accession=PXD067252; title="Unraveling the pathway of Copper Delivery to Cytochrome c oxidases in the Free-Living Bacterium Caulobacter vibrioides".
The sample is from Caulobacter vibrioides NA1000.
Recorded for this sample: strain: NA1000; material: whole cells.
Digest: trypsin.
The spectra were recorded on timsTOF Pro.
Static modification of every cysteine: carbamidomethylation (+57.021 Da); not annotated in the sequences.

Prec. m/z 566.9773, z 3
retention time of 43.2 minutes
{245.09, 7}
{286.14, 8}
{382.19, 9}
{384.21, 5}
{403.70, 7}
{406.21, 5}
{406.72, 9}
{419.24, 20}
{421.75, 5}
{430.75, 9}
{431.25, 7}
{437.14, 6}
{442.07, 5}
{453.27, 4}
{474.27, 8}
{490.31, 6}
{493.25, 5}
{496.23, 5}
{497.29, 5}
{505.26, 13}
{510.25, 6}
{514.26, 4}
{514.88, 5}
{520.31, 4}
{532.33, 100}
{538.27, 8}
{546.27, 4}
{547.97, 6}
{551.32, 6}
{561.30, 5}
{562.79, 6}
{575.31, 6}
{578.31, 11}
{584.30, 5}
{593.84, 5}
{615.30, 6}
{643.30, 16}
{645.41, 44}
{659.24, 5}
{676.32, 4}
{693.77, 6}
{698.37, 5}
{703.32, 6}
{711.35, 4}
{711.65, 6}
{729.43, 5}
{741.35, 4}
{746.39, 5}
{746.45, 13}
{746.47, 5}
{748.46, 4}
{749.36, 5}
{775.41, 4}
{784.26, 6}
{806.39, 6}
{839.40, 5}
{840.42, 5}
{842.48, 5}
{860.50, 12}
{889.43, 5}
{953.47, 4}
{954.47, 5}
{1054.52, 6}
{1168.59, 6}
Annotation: 419.24 y3, 532.33 y4, 645.41 y5, 746.45 y6, 860.50 y7, 430.75 y7²⁺, 496.23 b4, 643.30 b5, 953.47 b8, 1054.52 b9, 584.30 b10²⁺, 729.43 y6-NH3, 842.48 y7-H2O, 421.75 y7-H2O²⁺, 593.84 y10-NH3²⁺, 615.30 a5, 561.30 prec-NH3³⁺, 382.19 internal PHF
Top candidate: FNPHFPVNTLLLMR (0.99)
Chemical formula: C80H123N21O18S; Calculated mass: 1697.9076 Da; Precursor mass error: +1.5 ppm; Protein: 2-hydroxychromene-2-carboxylate isomerase (CCNA_00680, A0A0H3C7J7); Location: 95-108; Order taken from the database: F1-H4, P6-V7, L12-R14